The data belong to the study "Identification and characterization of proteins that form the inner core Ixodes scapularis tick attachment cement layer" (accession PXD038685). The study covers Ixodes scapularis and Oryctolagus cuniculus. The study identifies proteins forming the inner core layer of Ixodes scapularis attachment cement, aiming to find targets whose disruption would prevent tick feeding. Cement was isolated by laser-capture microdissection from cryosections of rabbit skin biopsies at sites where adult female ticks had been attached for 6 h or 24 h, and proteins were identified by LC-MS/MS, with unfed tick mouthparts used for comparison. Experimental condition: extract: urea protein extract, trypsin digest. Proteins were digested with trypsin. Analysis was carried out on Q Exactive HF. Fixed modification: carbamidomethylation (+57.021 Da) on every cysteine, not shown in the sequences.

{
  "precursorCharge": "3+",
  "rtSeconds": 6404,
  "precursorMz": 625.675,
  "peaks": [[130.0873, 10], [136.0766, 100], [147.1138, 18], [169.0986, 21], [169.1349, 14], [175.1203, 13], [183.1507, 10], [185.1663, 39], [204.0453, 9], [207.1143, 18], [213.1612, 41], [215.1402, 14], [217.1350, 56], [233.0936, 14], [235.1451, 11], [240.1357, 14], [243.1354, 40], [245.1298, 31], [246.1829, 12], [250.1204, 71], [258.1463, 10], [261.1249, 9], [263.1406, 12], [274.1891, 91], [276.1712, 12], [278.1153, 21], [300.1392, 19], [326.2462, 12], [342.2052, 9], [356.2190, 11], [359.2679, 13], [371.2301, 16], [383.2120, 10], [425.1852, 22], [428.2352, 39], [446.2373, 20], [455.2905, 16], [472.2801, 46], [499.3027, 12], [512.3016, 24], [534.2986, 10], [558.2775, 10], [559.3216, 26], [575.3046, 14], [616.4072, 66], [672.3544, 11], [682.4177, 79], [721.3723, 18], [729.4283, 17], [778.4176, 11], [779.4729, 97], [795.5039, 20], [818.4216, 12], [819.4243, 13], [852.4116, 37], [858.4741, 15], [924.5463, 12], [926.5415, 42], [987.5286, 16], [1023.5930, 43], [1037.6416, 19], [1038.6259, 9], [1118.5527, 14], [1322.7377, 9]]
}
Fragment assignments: 147.11 -> y1, 246.18 -> y2, 359.27 -> y3, 616.41 -> y6, 779.47 -> y7, 926.54 -> y8, 1023.59 -> y9, 512.30 -> y9++, 1322.74 -> y12, 278.12 -> b2, 425.19 -> b3, 721.37 -> b6, 852.41 -> b7, 130.09 -> y1-NH3, 250.12 -> a2, 240.14 -> int(GSL-H2O), 258.15 -> int(GSL), 300.14 -> int(PAM), 326.25 -> int(LLV), 371.23 -> int(GSLL), 428.24 -> int(KPAM), 136.08 -> Y immonium
Proposed peptides:
1. NYFKPAMPFYGSLLVK (90%)
Chemical formula: C92H135N19O21S; Calculated mass: 1873.9801 Da; Matched intensity: 45%; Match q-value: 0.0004; Observed mass: 1874.003 Da; Residues the ladder does not order: N1-Y2, P5-A6, G11-L13
Likely co-fragmented peptide: YPVLFHMEEGIIGDVR, 3+, precursor 625.66. Ions: 175.12 -> y1, 261.12 -> b2, 274.19 -> y2, 446.24 -> y4, 559.32 -> y5, 729.43 -> y7, 858.47 -> y8, 1118.55 -> y10